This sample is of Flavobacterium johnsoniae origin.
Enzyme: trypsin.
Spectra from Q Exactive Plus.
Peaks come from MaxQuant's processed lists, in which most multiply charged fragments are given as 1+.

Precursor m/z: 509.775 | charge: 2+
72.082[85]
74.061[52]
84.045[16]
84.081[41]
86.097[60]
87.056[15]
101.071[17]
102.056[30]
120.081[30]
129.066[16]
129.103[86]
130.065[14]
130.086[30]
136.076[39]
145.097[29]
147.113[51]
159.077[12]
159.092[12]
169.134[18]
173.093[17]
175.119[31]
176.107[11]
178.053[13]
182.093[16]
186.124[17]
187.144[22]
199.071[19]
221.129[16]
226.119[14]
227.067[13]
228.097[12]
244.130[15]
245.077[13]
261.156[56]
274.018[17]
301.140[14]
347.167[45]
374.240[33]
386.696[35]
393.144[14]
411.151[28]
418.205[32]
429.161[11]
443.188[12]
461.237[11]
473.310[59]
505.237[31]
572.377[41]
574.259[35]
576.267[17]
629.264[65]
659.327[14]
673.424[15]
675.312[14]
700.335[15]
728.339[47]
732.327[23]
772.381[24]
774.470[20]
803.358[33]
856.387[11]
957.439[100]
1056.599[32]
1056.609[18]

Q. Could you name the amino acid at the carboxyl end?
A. Residue: lysine (K).

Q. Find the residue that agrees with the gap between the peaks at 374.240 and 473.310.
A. The distance between the peaks is 99.070, which fits the residue mass of valine (V), 99.068.

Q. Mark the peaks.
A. 147.11 [y(1)], 261.16 [y(2)], 374.24 [y(3)], 473.31 [y(4)], 572.38 [y(5)], 673.42 [y(6)], 774.47 [y(7)], 245.08 [b(2)], 129.10 [y(1)-H2O], 130.09 [y(1)-NH3], 244.13 [y(2)-NH3], 227.07 [b(2)-H2O], 429.16 [b(4)-H2O], 102.06 [a(1)], 72.08 [immonium V], 74.06 [immonium T], 84.05 [immonium E-H2O], 84.08 [immonium K-NH3], 86.10 [immonium L/I], 87.06 [immonium N]

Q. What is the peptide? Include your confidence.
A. EDTTVVINK
Conf.: 0.99

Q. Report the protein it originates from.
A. Lipid/polyisoprenoid-binding YceI-like domain-containing protein (SAMN05444388_101125, A0A1M5FVG6), residues 28 to 36.

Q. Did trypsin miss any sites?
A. The peptide contains none.